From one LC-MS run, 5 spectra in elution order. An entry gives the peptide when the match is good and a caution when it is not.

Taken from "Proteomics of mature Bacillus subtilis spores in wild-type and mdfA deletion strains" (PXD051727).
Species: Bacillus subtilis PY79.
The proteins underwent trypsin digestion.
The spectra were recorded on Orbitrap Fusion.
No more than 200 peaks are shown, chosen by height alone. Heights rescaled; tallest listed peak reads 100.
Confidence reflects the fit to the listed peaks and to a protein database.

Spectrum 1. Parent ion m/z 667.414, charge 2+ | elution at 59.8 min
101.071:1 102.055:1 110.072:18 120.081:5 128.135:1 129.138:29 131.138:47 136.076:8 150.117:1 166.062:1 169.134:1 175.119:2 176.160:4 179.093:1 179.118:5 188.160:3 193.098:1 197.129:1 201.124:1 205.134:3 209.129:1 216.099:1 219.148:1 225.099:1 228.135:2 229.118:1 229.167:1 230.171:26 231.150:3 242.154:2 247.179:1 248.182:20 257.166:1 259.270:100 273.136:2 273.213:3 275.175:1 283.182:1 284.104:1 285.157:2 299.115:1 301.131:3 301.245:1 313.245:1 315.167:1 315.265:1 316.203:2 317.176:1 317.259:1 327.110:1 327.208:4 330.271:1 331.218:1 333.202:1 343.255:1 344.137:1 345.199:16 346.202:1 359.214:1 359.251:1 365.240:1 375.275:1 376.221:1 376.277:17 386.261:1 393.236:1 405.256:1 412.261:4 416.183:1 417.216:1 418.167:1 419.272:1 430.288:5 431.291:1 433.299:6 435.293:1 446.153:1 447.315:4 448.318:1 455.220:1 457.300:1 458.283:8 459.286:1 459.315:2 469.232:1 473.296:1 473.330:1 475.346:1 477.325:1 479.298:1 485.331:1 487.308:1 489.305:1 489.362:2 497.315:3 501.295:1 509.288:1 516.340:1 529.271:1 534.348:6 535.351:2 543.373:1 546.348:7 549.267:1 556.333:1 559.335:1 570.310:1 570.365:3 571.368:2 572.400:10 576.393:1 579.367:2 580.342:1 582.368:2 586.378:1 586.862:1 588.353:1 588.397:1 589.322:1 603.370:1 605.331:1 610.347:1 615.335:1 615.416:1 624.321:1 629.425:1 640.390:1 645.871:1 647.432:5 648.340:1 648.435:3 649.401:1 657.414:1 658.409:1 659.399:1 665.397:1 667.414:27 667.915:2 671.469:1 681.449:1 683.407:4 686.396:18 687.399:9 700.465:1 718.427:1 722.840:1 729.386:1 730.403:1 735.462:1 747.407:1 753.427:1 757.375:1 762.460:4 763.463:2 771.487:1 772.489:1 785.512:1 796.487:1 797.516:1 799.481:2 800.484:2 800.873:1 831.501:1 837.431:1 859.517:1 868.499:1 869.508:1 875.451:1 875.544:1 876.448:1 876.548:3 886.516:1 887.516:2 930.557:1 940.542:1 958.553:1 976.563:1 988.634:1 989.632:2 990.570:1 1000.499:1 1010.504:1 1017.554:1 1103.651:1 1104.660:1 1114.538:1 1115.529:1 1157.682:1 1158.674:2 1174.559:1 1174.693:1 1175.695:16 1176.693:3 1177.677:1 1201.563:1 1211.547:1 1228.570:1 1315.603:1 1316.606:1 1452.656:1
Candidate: [TMT6plex]-DIIDISAK[TMT6plex] picked at isotope +1 (prob. 99%)
Modified residues: a TMT 6/10/11-plex tag on the N-terminus and a TMT 6/10/11-plex tag on K8
Formula: C54[13C]8H107N11[15N]2O18
Protein match: Anti-sigma-B factor antagonist (rsbV, P17903)
Protein positions: 96-103
Stretches of unproven order: none
Fragment ions: 376.28 -> y1 | 447.32 -> y2 | 534.35 -> y3 | 647.43 -> y4 | 762.46 -> y5 | 875.54 -> y6 | 988.63 -> y7 | 345.20 -> b1 | 458.28 -> b2 | 686.40 -> b4 | 799.48 -> b5 | 886.52 -> b6 | 359.25 -> y1-NH3 | 516.34 -> y3-H2O | 629.43 -> y4-H2O | 868.50 -> b6-H2O | 430.29 -> a2 | 543.37 -> a3 | 771.49 -> a5 | 230.17 -> intact tag | 128.14 -> reporter ion | 129.14 -> reporter ion | 131.14 -> reporter ion | 346.20 -> b1 13C | 431.29 -> a2 13C | 448.32 -> y2 13C | 459.29 -> b2 13C | 535.35 -> y3 13C | 648.44 -> y4 13C | 687.40 -> b4 13C | 763.46 -> y5 13C | 772.49 -> a5 13C | 800.48 -> b5 13C | 869.51 -> b6-H2O 13C | 876.55 -> y6 13C | 887.52 -> b6 13C | 989.63 -> y7 13C

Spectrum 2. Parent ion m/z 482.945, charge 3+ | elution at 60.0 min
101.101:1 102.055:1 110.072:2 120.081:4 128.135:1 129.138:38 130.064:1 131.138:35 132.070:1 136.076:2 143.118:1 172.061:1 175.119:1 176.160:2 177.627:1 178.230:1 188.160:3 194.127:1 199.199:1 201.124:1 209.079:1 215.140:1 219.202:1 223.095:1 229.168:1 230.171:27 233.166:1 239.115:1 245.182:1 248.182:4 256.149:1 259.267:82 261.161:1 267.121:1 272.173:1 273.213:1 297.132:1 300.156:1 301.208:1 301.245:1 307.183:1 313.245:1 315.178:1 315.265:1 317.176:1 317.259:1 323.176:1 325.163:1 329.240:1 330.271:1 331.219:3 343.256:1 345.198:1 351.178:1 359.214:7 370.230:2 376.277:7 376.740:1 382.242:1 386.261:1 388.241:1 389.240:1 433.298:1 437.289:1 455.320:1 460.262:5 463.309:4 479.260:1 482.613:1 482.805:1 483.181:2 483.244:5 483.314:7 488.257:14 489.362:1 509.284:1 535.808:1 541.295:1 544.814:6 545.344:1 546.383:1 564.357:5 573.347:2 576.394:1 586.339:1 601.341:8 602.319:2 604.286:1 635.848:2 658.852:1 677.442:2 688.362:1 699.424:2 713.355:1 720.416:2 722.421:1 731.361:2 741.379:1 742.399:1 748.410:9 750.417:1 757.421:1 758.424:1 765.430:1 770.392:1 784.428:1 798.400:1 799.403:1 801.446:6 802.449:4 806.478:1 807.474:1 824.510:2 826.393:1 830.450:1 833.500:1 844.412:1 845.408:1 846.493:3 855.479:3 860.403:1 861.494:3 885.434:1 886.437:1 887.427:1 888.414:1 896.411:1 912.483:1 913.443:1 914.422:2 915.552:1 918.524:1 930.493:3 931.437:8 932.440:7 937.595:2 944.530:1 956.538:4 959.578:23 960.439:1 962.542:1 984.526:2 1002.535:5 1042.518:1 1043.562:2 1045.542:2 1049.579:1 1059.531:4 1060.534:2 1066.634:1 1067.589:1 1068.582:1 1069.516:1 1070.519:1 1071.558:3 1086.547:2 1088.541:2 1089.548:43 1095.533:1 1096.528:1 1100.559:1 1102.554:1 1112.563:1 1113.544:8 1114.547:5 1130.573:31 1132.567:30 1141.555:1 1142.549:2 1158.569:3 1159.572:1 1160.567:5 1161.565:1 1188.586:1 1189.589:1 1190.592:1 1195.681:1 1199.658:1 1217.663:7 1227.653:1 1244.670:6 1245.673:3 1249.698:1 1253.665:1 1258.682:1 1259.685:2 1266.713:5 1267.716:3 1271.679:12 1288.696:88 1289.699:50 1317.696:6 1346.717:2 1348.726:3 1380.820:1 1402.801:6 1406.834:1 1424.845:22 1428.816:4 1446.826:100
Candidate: no confident match

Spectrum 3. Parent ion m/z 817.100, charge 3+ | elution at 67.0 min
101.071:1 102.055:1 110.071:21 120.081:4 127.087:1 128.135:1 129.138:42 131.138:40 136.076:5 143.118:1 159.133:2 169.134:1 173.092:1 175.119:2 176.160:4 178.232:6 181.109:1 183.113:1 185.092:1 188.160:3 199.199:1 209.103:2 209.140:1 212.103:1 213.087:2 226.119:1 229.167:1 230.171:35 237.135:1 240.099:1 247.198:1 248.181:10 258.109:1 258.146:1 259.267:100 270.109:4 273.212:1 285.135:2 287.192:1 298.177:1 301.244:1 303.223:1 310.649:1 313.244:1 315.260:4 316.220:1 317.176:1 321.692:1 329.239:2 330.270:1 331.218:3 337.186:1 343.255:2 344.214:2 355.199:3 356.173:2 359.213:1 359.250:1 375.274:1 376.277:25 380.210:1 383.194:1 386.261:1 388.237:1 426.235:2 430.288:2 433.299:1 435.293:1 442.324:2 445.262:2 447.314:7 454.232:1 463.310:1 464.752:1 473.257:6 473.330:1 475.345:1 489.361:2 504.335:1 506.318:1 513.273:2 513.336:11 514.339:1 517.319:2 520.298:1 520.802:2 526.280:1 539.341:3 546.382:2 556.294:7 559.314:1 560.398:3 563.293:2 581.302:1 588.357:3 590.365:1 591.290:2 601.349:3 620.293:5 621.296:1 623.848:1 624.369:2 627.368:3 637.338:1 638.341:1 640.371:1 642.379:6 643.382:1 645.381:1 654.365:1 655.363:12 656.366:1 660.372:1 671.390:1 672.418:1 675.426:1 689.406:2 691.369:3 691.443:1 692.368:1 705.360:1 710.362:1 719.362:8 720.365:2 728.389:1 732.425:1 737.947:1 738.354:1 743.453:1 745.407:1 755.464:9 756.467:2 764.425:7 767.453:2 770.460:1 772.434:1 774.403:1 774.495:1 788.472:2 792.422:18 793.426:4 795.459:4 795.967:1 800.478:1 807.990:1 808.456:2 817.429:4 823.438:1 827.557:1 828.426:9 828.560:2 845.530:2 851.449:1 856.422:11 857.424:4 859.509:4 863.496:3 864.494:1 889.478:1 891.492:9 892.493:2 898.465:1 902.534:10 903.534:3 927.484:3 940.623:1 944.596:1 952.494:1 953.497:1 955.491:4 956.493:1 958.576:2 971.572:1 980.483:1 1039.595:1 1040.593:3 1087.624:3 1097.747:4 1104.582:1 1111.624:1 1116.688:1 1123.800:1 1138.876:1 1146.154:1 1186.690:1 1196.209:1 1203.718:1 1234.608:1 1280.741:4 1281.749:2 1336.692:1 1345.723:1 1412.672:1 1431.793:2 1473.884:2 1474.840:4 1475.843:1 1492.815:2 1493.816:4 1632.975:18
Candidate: [TMT6plex]-NEM[Oxidation]VHVPDGIAHFLEHK[TMT6plex] picked at isotope +2 (prob. 99%)
Modified residues: a TMT 6/10/11-plex tag on the N-terminus, oxidation on M3 and a TMT 6/10/11-plex tag on K17
Formula: C104[13C]8H173N27[15N]2O30S
Protein match: Uncharacterized zinc protease YmfH (ymfH, O31766)
Protein positions: 57-73
Stretches of unproven order: P7-D8, G9-A11
Fragment ions: 376.28 -> y1 | 513.34 -> y2 | 642.38 -> y3 | 321.69 -> y3^2 | 755.46 -> y4 | 902.53 -> y5 | 1039.60 -> y6 | 520.30 -> y6^2 | 1280.74 -> y9 | 1492.82 -> y11 | 344.21 -> b1 | 473.26 -> b2 | 620.29 -> b3 | 719.36 -> b4 | 856.42 -> b5 | 955.49 -> b6 | 359.25 -> y1-NH3 | 624.37 -> y3-H2O | 556.29 -> b3-CH4SO | 655.36 -> b4-CH4SO | 792.42 -> b5-CH4SO | 891.49 -> b6-CH4SO | 316.22 -> a1 | 445.26 -> a2 | 691.37 -> a4 | 828.43 -> a5 | 270.11 -> internal PDG | 356.17 -> internal AHF | 383.19 -> internal PDGI | 454.23 -> internal PDGIA | 591.29 -> internal PDGIAH | 102.06 -> E immonium | 110.07 -> H immonium | 120.08 -> F immonium | 230.17 -> intact tag | 128.14 -> reporter ion | 129.14 -> reporter ion | 131.14 -> reporter ion | 514.34 -> y2 13C | 520.80 -> y6^2 13C | 621.30 -> b3 13C | 643.38 -> y3 13C | 656.37 -> b4-CH4SO 13C | 692.37 -> a4 13C | 720.37 -> b4 13C | 756.47 -> y4 13C | 793.43 -> b5-CH4SO 13C | 857.42 -> b5 13C | 892.49 -> b6-CH4SO 13C | 903.53 -> y5 13C | 956.49 -> b6 13C | 1040.59 -> y6 13C | 1281.75 -> y9 13C | 1493.82 -> y11 13C

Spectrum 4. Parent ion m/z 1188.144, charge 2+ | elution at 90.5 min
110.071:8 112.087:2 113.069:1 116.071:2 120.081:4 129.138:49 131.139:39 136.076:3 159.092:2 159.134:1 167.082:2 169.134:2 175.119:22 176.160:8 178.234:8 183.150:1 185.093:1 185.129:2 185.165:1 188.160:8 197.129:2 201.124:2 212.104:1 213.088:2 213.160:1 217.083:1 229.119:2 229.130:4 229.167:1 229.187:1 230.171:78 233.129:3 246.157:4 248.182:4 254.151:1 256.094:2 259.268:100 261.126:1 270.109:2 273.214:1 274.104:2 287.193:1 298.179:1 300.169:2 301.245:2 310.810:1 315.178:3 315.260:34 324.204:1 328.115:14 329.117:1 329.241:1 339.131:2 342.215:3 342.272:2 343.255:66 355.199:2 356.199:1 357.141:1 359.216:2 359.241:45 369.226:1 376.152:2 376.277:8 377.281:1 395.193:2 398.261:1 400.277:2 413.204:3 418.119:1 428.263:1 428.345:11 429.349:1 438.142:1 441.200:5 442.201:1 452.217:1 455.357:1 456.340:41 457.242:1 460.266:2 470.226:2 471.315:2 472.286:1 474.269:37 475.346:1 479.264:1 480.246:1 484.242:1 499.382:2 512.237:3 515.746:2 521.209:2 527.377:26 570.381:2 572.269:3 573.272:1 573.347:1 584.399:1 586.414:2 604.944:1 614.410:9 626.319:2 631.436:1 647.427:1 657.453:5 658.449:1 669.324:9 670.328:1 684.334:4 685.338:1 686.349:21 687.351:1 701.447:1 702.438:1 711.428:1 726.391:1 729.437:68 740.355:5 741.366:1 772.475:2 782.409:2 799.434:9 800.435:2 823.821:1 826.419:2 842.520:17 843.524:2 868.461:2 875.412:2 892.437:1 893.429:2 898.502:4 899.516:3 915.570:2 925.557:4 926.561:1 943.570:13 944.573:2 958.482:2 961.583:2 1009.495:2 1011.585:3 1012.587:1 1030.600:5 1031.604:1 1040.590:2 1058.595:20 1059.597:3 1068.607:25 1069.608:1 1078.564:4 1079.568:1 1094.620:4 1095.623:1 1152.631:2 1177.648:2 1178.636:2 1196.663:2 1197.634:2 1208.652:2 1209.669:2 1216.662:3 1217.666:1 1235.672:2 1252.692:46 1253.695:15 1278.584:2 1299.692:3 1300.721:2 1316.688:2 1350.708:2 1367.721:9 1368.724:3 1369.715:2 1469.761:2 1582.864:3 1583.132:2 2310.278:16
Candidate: [TMT6plex]-LIASDLTN[Deamidated]GTM[Oxidation]IVLPDDLAR picked at isotope +1 (prob. 90%)
Modified residues: a TMT 6/10/11-plex tag on the N-terminus, deamidation on N8 and oxidation on M11
Formula: C100[13C]4H177N24[15N]O35S
Protein match: Uncharacterized protein YqhO (yqhO, P54513)
Protein positions: 124-143
Stretches of unproven order: G9-T10, P15-D16
Fragment ions: 175.12 -> y1 | 246.16 -> y2 | 359.24 -> y3 | 474.27 -> y4 | 686.35 -> y6 | 799.43 -> y7 | 898.50 -> y8 | 1011.59 -> y9 | 1316.69 -> y12 | 343.26 -> b1 | 456.34 -> b2 | 527.38 -> b3 | 614.41 -> b4 | 729.44 -> b5 | 842.52 -> b6 | 943.57 -> b7 | 1058.60 -> b8 | 1216.66 -> b10 | 229.13 -> y2-NH3 | 342.22 -> y3-NH3 | 457.24 -> y4-NH3 | 572.27 -> y5-NH3 | 669.32 -> y6-NH3 | 782.41 -> y7-NH3 | 1094.62 -> y10-CH4SO | 1252.69 -> y12-CH4SO | 1367.72 -> y13-CH4SO | 711.43 -> b5-H2O | 925.56 -> b7-H2O | 1040.59 -> b8-H2O | 315.26 -> a1 | 428.35 -> a2 | 499.38 -> a3 | 586.41 -> a4 | 915.57 -> a7 | 1030.60 -> a8 | 1178.64 -> prec-H2O^2 | 185.09 -> internal PD-CO | 185.13 -> internal IA | 185.17 -> internal IV-CO | 201.12 -> internal DL-CO | 213.09 -> internal PD | 213.16 -> internal IV | 217.08 -> internal TN[Deamidated] | 229.12 -> internal DL | 256.09 -> internal ASD-H2O | 261.13 -> internal M[Oxidation]I | 274.10 -> internal ASD | 328.12 -> internal PDD | 441.20 -> internal LPDD | 512.24 -> internal PDDLA | 112.09 -> R-NH3 immonium | 230.17 -> intact tag | 129.14 -> reporter ion | 131.14 -> reporter ion | 329.12 -> internal PDD 13C | 429.35 -> a2 13C | 442.20 -> internal LPDD 13C | 573.27 -> y5-NH3 13C | 670.33 -> y6-NH3 13C | 687.35 -> y6 13C | 800.44 -> y7 13C | 843.52 -> b6 13C | 926.56 -> b7-H2O 13C | 944.57 -> b7 13C | 1012.59 -> y9 13C | 1031.60 -> a8 13C | 1059.60 -> b8 13C | 1095.62 -> y10-CH4SO 13C | 1217.67 -> b10 13C | 1253.70 -> y12-CH4SO 13C | 1368.72 -> y13-CH4SO 13C

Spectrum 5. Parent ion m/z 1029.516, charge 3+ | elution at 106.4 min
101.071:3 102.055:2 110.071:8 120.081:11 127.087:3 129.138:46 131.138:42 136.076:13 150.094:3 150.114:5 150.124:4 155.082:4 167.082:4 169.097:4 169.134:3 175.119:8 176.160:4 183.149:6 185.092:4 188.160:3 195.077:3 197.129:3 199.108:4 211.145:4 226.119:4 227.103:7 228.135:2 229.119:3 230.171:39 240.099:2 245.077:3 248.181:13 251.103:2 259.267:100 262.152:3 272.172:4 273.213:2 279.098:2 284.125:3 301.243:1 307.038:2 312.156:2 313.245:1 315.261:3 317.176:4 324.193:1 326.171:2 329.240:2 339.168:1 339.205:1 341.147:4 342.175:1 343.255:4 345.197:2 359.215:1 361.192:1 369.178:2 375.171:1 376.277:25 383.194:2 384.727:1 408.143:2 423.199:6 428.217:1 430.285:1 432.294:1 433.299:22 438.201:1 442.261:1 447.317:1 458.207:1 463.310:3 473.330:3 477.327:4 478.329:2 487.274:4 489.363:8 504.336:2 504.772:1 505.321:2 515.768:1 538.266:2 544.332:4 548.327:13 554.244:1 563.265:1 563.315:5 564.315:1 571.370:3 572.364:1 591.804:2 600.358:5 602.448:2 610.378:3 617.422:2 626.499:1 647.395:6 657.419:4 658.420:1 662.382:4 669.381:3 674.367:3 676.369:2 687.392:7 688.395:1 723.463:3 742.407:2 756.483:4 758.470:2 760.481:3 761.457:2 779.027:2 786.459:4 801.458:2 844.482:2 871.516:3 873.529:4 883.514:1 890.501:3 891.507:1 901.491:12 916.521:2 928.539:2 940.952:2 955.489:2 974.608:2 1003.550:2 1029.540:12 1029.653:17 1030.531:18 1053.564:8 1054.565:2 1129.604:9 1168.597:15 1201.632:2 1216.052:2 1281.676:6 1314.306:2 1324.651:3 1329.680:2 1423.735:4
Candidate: [TMT6plex]-GAEISVDEVAEM[Oxidation]LN[Deamidated]TIN[Deamidated]YEVVSTLSR (prob. 60%) or [TMT6plex]-GAEISVDEVAEM[Oxidation]LNTIN[Deamidated]YEVVSTLSR picked at isotope +1 (prob. 30%)
Protein match: Alanine racemase 2 (alr2, P94494)
Protein positions: 347-372
Fragment ions, taking the likeliest candidate: 175.12 -> y1 | 262.15 -> y2 | 563.32 -> y5 | 662.38 -> y6 | 761.46 -> y7 | 890.50 -> y8 | 1053.56 -> y9 | 1168.60 -> y10 | 1281.68 -> y11 | 487.27 -> b3 | 600.36 -> b4 | 687.39 -> b5 | 786.46 -> b6 | 901.49 -> b7 | 1129.60 -> b9 | 1329.68 -> b11 | 669.38 -> b5-H2O | 572.36 -> a4 | 758.47 -> a6 | 102.06 -> E immonium | 136.08 -> Y immonium | 230.17 -> intact tag | 129.14 -> reporter ion | 131.14 -> reporter ion | 564.32 -> y5 13C | 688.40 -> b5 13C | 891.51 -> y8 13C | 1054.57 -> y9 13C